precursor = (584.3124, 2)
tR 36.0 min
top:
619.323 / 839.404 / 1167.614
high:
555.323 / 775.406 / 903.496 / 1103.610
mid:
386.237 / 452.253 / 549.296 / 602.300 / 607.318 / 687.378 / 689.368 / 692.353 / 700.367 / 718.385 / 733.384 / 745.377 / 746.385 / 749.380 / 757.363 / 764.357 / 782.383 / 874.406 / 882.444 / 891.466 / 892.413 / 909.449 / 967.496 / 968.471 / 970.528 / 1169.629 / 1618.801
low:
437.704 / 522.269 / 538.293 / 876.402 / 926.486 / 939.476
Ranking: {"SLKGYPSLM[Oxidation]R": "99%"}
Precursor mass error: -1.3 ppm | Explained intensity: 68% | Backbone bonds with an ion: 6 of 9 | Protein: Tripartite motif-containing protein 29 (TRIM29, Q14134) | Residues: 540-549 | Precursor neutral mass: 1166.610 Da | Termini: one end was not made by the enzyme | Stretches of unproven order: S1-L2, L8-R10
Fragment assignments: 386.237 is b4; 522.269 is y4; 549.296 is b5; 555.323 is y5-CH4SO; 602.300 is y5-NH3; 619.323 is y5; 718.385 is y6-CH4SO; 733.384 is b7; 775.406 is y7-CH4SO; 782.383 is y6; 839.404 is y7; 903.496 is y8-CH4SO; 967.496 is y8; 1167.614 is p

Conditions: The sample was sourced from Homo sapiens. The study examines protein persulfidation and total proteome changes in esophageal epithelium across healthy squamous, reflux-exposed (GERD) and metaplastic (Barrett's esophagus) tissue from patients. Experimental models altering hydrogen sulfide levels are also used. Sample conditions: material: esophageal biopsy. Digestion protease: trypsin. The data come from timsTOF Pro 2.